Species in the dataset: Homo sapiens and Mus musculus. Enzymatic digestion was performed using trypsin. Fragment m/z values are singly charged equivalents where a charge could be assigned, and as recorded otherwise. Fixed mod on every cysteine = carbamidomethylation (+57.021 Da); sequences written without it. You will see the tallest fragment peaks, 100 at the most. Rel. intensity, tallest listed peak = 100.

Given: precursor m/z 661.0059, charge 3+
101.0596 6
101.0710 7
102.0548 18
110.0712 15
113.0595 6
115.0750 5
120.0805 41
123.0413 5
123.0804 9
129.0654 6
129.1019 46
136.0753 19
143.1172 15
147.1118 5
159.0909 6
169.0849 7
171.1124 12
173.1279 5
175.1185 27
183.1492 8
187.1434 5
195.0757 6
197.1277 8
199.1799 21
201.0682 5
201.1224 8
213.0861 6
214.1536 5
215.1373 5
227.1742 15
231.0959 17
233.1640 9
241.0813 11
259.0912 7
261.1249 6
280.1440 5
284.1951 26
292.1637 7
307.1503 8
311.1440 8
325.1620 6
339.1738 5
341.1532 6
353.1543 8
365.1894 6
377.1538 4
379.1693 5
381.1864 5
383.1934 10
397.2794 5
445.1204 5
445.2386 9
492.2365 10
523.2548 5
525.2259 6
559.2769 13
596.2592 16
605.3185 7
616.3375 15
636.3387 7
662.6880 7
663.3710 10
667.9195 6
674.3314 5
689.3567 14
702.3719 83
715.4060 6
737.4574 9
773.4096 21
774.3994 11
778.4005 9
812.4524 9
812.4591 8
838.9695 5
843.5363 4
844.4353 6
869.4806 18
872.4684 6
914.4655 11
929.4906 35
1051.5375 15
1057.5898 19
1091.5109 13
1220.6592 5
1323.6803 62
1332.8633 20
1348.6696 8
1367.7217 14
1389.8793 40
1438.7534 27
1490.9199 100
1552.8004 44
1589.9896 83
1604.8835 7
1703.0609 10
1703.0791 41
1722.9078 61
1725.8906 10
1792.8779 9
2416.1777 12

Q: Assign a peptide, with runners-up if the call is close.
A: EEGLNAFYKGVAPLWMR
Certainty: very high

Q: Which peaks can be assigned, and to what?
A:
a1: 102.0548
imm. F: 120.0805
imm. Y: 136.0753
imm. W: 159.0909
y1: 175.1185
a2: 231.0959
b2-H2O: 241.0813
b2: 259.0912
y3: 492.2365
b5-H2O: 525.2259
b6-H2O: 596.2592
y4: 605.3185
y5: 702.3719
y6: 773.4096
y7: 872.4684
y8: 929.4906
y9: 1057.5898
b10-H2O: 1091.5109
y10: 1220.6592
y11: 1367.7217
y12: 1438.7534
y13: 1552.8004
y15: 1722.9078

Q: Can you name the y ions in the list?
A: y1, y3, y4, y5, y6, y7, y8, y9, y10, y11, y12, y13 and y15.

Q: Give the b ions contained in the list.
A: b2.

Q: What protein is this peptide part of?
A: Solute carrier family 25 member 3 (Slc25a3, Q8VEM8, Mus musculus), residues 205 to 221.

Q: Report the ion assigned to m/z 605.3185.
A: Ion y4 is the peak at m/z 605.3185: the last 4 residues (LWMR), charge 1+.